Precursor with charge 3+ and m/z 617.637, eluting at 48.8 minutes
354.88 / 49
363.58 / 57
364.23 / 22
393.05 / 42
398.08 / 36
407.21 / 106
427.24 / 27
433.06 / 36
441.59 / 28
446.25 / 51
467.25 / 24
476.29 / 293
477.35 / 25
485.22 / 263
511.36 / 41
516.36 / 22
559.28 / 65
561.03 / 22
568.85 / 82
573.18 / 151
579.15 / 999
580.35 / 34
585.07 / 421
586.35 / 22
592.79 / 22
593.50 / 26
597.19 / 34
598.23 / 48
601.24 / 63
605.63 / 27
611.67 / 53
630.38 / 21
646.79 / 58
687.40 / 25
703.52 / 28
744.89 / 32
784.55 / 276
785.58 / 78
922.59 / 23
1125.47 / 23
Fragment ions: 446.25 y4+ | 559.28 y5+ | 630.38 y6+ | 687.40 y7+ | 784.55 y8+ | 476.29 y9++ | 1125.47 y11+ | 511.36 b3+ | 407.21 b6++ | 646.79 b11++ | 703.52 b12++ | 427.24 y9-H3PO4++ | 485.22 b8-H3PO4++ | 585.07 precursor-H3PO4+++ | 785.58 y8+ 13C
Ranked matches:
1. (+229.16)-GSHSQSSS(+79.97)PGALTLGR	0.85
2. (+229.16)-GSHSQSS(+79.97)SPGALTLGR	0.10
3. (+229.16)-GSHSQS(+79.97)SSPGALTLGR	0.05
Explained intensity: 47%
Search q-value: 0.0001
Species: Mus musculus
Observed mass: 1849.889 Da
Order not shown by the fragments: G1-H3, S4-Q5, T13-R16

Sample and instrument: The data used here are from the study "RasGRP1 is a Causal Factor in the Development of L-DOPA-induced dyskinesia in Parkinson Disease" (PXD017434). The sample is from Mus musculus. Experimental condition: material: striatum; treatment: L-DOPA; extract: phosphopeptide enrichment (Fe-NTA). For digestion, trypsin was used. Instrument = Orbitrap Fusion; fragmentation = CID. Fragment tolerance: 0.5 m/z.